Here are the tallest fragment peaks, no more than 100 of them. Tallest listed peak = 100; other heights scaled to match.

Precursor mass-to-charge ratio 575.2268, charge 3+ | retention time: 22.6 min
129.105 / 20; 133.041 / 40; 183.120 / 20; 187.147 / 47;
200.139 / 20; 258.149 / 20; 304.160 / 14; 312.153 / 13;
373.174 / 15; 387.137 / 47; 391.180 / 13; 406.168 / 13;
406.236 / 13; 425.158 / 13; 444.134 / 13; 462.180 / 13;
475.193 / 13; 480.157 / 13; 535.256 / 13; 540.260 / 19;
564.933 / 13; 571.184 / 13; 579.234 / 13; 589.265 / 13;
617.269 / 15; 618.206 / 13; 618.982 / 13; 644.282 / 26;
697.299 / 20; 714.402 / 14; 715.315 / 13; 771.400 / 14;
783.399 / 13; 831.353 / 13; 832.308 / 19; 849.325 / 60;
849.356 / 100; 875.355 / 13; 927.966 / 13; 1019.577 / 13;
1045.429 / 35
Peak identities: 849.356: y7+ | 387.137: int. PC(+57.02)E | 644.282: b6+ | 129.105: y1-H2O+ | 258.149: b3+ | 697.299: b7-H2O+ | 373.174: y3-H2O+ | 715.315: b7+ | 831.353: y7-H2O+ | 875.355: b8+
Top hit: TGVPC(+57.02)EAC(+57.02)PSNC(+57.02)EDK 0.90
Modifications: carbamidomethylation on C5, carbamidomethylation on C8 and carbamidomethylation on C12 | Formula: C66H106N20O28S3 | Error: -3.6 ppm | Explained intensity: 34% | Cleavages seen: 4 of 14 | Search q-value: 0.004

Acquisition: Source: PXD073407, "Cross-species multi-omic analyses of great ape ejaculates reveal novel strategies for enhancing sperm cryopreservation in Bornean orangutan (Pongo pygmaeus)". Species listed for the study: Pan troglodytes and Pongo pygmaeus. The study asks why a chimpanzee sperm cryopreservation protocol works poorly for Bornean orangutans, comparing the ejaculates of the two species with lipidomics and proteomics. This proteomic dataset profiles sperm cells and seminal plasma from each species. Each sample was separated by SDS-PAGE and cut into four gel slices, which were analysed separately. Peptides were produced with trypsin as the protease. Run on Orbitrap Fusion.